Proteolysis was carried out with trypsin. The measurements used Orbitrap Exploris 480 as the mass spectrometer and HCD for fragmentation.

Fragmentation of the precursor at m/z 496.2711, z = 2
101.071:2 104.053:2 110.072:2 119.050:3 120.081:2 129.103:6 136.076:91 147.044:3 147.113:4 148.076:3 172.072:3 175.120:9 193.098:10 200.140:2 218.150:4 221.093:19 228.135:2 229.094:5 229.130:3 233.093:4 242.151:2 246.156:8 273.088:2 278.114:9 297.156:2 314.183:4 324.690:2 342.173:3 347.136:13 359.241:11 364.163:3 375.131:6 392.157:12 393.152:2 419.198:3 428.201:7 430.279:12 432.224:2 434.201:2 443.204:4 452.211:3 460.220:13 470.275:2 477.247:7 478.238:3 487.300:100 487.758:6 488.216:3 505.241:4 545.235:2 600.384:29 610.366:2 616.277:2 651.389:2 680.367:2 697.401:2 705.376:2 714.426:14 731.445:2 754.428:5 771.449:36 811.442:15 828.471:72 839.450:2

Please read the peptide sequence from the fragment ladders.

With a charge of 2+, the precursor at m/z 496.2711 amounts to 990.528 Da as a neutral molecule.

y fragments, read from the C-terminus, starting with one water and one proton (19.018):
y1 175.120: +156.102 = R
y2 246.156: +71.036 = A
y3 359.241: +113.085 = L/I
y4 430.279: +71.038 = A
y5 487.300: +57.021 = G
y6 600.384: +113.084 = L/I
y7 714.426: +114.042 = N
y8 771.449: +57.023 = G
y9 828.471: +57.022 = G
How far from the last y ion to MH+? 163.06 = Y

For the b series, read from the N-terminus and start from a proton (1.007):
b2 221.093: +220.086 = a gap that may be G + Y (this step gives no order)
b3 278.114: +57.021 = G
b4 392.157: +114.043 = N
b5 505.241: +113.084 = L/I

matched_peptide = YGGNLGAIAR; calculated_mass = 990.525 Da. These steps cannot tell L from I.

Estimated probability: 99%
Fragment matches:
175.120	y1
246.156	y2
359.241	y3
430.279	y4
487.300	y5
600.384	y6
714.426	y7
771.449	y8
828.471	y9
221.093	b2
278.114	b3
392.157	b4
505.241	b5
229.130	y2-NH3
470.275	y5-NH3
697.401	y7-NH3
754.428	y8-NH3
811.442	y9-NH3
375.131	b4-NH3
488.216	b5-NH3
545.235	b6-NH3
616.277	b7-NH3
193.098	a2
364.163	a4
477.247	a5
487.758	precursor-NH3++
172.072	GN internal
200.140	NL-CO internal
228.135	NL internal
229.094	GGN internal
242.151	LGA internal
136.076	Imm-Y